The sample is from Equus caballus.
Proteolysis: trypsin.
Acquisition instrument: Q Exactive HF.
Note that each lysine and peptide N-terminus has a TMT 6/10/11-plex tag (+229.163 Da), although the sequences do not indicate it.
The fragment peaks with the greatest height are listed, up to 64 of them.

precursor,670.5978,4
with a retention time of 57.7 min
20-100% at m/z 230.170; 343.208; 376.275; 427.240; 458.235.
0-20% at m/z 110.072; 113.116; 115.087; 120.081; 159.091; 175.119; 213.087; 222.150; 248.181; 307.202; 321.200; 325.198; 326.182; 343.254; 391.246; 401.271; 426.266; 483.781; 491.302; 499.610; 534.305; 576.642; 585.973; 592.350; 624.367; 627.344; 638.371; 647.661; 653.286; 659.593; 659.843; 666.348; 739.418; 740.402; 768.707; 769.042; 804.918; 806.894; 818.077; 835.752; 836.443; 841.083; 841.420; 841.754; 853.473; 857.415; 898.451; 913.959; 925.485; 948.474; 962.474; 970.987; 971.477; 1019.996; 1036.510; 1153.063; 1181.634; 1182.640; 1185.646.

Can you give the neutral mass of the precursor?
In daltons, 2678.362, from (m/z − 1.00728) × 4.

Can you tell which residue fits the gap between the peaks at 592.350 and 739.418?
The gap equals 147.068 and corresponds to phenylalanine (F), which has a residue mass of 147.068.

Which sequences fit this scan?
GRPTPDITWSREEGEFTDK (near certain, 99%)

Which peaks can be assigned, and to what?
F immonium at 120.08, W immonium at 159.09, int PD at 213.09, b2²⁺ at 222.15, whole tag at 230.17, b4²⁺ at 321.20, y1 at 376.28, b2-NH3 at 426.27, b6²⁺ at 427.24, b7²⁺ at 483.78, y2 at 491.30, b11³⁺ at 499.61, b8²⁺ at 534.31, y3 at 592.35, b4-NH3 at 624.37, b9²⁺ at 627.34, b15³⁺ at 647.66, parent-NH3⁴⁺ at 666.35, y4 at 739.42, b11-NH3²⁺ at 740.40, b18³⁺ at 768.71, b18³⁺ isotope at 769.04, b12-NH3²⁺ at 804.92, y11²⁺ at 806.89, b6-NH3 at 836.44, b6 at 853.47, y12²⁺ at 857.42, y13²⁺ at 913.96, y6 at 925.49, b15-NH3²⁺ at 962.47, b15²⁺ at 970.99, y14²⁺ at 971.48, y15²⁺ at 1020.00, y7-H2O at 1036.51

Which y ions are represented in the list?
y1, y2, y3, y4, y6, y11, y12, y13, y14 and y15.

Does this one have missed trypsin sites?
The missed-cleavage count is 1, with no cut after R11.

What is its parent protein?
Titin (TTN, A0A5F5PKC5), residues 24940 to 24958.